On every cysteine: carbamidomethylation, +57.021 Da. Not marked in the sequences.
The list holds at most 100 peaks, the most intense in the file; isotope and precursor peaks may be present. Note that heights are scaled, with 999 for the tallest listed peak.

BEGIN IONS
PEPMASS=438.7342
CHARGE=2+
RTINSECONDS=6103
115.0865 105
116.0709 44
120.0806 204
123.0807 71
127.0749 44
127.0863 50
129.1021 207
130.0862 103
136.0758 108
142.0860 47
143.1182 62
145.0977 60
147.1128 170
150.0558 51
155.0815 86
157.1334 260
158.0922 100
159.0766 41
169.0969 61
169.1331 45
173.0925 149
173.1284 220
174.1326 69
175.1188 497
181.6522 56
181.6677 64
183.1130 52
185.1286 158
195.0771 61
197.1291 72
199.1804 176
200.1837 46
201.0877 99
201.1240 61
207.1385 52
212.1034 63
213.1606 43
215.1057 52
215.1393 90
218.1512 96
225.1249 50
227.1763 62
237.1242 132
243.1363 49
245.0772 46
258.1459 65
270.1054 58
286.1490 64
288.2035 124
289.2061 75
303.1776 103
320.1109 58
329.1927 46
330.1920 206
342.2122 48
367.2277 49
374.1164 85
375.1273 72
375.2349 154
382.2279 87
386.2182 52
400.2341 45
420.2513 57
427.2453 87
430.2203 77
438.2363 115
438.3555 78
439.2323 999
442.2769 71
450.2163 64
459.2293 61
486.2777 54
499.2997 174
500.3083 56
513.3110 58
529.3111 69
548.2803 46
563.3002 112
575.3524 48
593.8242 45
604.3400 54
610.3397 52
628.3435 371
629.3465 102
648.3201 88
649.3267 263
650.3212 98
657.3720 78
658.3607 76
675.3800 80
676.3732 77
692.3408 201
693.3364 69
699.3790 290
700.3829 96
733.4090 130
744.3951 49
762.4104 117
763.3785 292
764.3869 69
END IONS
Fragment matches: 175.1188 (y1 +R) | 303.1776 (y2 +Q) | 450.2163 (y3 +M(ox)) | 563.3002 (y4 +L) | 692.3408 (y5 +E) | 763.3785 (y6 +A) | 185.1286 (b2 +LA) | 158.0922 (y1-NH3) | 286.1490 (y2-NH3) | 386.2182 (y3-CH4SO) | 499.2997 (y4-CH4SO) | 628.3435 (y5-CH4SO) | 699.3790 (y6-CH4SO) | 157.1334 (a2) | 430.2203 (parent-NH3++) | 629.3465 (y5-CH4SO iso1) | 700.3829 (y6-CH4SO iso1) | 764.3869 (y6 iso1)
Candidate sequences:
1. LAELM(ox)QR: 0.99
Formula: C36H65N11O12S
Calculated monoisotopic mass: 875.4535 Da
Matched intensity: 29%
Backbone bonds with an ion: 6 of 6
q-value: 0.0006
Measured neutral mass: 875.454 Da
Residues the ladder does not order: none

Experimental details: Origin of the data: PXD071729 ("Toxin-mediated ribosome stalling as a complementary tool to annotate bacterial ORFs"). Source organism: Mycobacterium tuberculosis H37Rv. Digestion of the proteins employed trypsin. The instrument was Orbitrap Eclipse.